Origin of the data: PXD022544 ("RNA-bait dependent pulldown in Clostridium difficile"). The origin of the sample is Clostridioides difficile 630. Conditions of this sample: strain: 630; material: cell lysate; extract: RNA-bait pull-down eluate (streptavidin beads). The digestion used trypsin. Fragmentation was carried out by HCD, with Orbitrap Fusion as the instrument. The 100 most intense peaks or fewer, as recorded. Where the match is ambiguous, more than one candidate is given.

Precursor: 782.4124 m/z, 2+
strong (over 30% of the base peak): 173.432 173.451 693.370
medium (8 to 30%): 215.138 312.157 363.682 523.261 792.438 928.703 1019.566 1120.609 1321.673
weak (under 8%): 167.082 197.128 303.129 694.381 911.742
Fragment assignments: y4 (523.261) | y6 +GI (693.370) | y7 +V (792.438) | y10 +GGL (1019.566) | y11 +T (1120.609) | y13 +SN (1321.673) | b3-18 (312.157) | a2 (215.138) | internal SNT (303.129)
Proposed peptide: EISNTGGLVGINSFR (0.90)
PTMs: none | Molecular formula: C67H110N20O23 | Monoisotopic mass: 1562.8053 Da | Bonds covered: 6 of 14 | Organism: Clostridioides difficile | Measured neutral mass: 1562.810 Da | Order not fixed by the main ion series: E1-I2, S3-N4, G6-L8, G10-I11, N12-R15